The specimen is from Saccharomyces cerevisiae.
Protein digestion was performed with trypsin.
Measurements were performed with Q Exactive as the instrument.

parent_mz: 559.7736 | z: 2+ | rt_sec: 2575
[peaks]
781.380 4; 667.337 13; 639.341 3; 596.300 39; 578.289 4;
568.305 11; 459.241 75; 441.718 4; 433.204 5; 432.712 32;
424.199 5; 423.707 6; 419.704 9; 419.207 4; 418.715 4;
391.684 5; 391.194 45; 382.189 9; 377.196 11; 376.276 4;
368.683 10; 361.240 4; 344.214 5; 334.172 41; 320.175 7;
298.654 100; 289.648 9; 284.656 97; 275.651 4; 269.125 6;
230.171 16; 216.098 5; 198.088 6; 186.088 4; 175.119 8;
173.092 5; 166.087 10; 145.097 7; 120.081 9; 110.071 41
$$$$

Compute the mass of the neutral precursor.
The m/z less the proton mass (1.00728), all multiplied by 2, is 1117.533 Da.

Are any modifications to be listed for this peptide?
Yes. What should be reported: a TMT 6/10/11-plex tag on the N-terminus.

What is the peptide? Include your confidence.
* [TMT6plex]-NDHANTAF (99%)

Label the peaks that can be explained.
166.087 -> y(1) | 344.214 -> b(1) | 459.241 -> b(2) | 596.300 -> b(3) | 667.337 -> b(4) | 334.172 -> b(4) 2+ | 781.380 -> b(5) | 391.194 -> b(5) 2+ | 441.718 -> b(6) 2+ | 578.289 -> b(3)-H2O | 382.189 -> b(5)-H2O 2+ | 432.712 -> b(6)-H2O 2+ | 433.204 -> b(6)-NH3 2+ | 568.305 -> a(3) | 639.341 -> a(4) | 145.097 -> TA-CO internal | 173.092 -> TA internal | 186.088 -> AN internal | 198.088 -> NT-H2O internal | 216.098 -> NT internal | 110.071 -> H immonium | 120.081 -> F immonium | 230.171 -> intact tag

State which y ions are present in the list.
y1.